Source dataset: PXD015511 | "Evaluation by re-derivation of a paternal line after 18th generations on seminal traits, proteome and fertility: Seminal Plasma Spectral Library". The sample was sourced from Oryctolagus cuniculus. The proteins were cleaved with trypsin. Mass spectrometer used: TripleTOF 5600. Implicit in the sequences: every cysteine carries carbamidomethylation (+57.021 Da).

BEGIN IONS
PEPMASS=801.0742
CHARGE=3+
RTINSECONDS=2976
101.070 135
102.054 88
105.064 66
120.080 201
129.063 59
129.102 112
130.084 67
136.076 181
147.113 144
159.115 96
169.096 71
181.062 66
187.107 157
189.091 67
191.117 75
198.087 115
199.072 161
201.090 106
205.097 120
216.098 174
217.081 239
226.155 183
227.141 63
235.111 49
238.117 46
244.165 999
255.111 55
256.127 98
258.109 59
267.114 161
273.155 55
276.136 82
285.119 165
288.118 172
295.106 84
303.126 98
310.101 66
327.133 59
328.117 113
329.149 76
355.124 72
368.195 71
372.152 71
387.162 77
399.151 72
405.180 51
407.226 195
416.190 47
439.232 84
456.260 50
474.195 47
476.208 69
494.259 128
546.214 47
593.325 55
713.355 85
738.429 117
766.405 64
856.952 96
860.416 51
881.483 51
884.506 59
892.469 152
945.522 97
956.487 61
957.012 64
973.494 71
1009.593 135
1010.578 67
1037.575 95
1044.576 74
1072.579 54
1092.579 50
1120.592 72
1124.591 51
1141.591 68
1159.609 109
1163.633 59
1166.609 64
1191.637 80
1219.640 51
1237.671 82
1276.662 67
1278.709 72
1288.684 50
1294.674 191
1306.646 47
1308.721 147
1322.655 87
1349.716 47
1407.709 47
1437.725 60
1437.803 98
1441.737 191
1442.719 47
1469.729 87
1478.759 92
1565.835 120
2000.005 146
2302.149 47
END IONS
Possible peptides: {"VSSQSEAFGAEALDRLFVSYPK": 0.99}
Modified residues: none
Chemical formula: C108H165N27O35
Monoisotopic mass: 2400.1961 Da
Mass error: +1.9 ppm
Bond coverage: 16 of 21
Residues the ladder does not order: S3-Q4, G9-E11, R15-F17
Annotated peaks:
- 147.113: y1
- 244.165: y2
- 407.226: y3
- 494.259: y4
- 593.325: y5
- 1009.593: y8
- 1124.591: y9
- 1237.671: y10
- 1308.721: y11
- 1565.835: y14
- 856.952: y15^2
- 892.469: y16^2
- 957.012: y17^2
- 2000.005: y18
- 2302.149: y21
- 187.107: b2
- 129.102: y1-18
- 130.084: y1-17
- 226.155: y2-18
- 227.141: y2-17
- 169.096: b2-18
- 256.127: b3-18
- 159.115: a2
- 258.109: int. GAE
- 285.119: int. SSQ-18
- 288.118: int. SEA
- 303.126: int. SSQ
- 101.070: imm Q
- 102.054: imm E
- 120.080: imm F
- 136.076: imm Y